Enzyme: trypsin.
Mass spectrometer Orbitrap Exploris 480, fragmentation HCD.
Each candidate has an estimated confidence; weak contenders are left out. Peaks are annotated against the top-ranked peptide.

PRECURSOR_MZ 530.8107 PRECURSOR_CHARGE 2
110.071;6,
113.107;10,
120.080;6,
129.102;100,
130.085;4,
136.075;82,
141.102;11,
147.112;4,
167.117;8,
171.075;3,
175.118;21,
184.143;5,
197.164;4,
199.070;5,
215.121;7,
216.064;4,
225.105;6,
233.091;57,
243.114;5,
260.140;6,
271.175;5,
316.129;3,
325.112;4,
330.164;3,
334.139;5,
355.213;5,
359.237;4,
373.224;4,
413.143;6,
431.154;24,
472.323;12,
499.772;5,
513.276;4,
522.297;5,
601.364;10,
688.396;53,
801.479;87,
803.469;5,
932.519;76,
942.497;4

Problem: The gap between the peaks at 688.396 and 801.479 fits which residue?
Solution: A difference of 113.083 is observed; it matches leucine or isoleucine (L/I), residue mass 113.084.

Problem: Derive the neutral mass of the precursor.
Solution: The value is 1059.607 Da, the product of (m/z − 1.00728) and 2.

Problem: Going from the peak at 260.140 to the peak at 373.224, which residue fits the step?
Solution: Subtraction gives 113.084, which matches the residue mass of leucine or isoleucine (L/I) (113.084).

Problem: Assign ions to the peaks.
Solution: 175.118: y(1) +R; 359.237: y(3) +AI; 472.323: y(4) +L; 601.364: y(5) +E; 688.396: y(6) +S; 801.479: y(7) +L; 932.519: y(8) +M; 260.140: b(2) +KM; 373.224: b(3) +L; 271.175: y(2)-NH3; 243.114: b(2)-NH3; 355.213: b(3)-H2O; 522.297: prec-NH3 2+; 330.164: internal LSE

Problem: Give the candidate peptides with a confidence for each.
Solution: KMLSELAIR (99%)

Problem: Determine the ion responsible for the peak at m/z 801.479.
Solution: The ion observed at m/z 801.479 is y(7). It represents the last 7 residues (LSELAIR), charge 1+.